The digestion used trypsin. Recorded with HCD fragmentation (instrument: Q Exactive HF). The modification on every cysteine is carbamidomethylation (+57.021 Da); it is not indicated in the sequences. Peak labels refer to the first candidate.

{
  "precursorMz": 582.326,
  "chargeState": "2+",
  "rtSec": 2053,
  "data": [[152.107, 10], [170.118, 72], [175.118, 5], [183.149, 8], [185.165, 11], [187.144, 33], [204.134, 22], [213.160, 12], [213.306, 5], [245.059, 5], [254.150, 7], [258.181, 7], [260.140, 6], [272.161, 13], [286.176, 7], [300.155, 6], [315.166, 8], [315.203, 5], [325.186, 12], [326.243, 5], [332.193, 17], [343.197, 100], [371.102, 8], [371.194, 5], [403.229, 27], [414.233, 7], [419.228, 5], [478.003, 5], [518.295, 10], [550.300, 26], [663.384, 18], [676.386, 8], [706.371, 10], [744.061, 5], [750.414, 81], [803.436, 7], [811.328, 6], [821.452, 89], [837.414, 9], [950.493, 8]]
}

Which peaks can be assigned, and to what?
* 343.197 = b3
* 821.452 = y8
* 750.414 = y7
* 403.229 = y4
* 550.300 = y5
* 204.134 = y2
* 663.384 = y6
* 332.193 = y3
* 272.161 = int. GK(+86.04)
* 325.186 = b3-H2O
* 518.295 = y9²⁺
* 315.166 = y3-NH3
* 803.436 = y8-H2O
* 258.181 = int. K(+86.04)A-CO
* 414.233 = b4
* 286.176 = int. K(+86.04)A
* 315.203 = a3
* 419.228 = int. ASLF

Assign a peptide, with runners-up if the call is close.
AGK(+86.04)ASLFAQGK
Confidence: 0.90
Runners-up: none in contention

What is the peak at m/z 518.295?
m/z 518.295 represents y9²⁺, namely the last 9 residues (KASLFAQGK), charge 2+.

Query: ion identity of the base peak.
m/z 343.197 is labelled b3, which refers to the first 3 residues (AGK), charge 1+.

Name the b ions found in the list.
b3 and b4.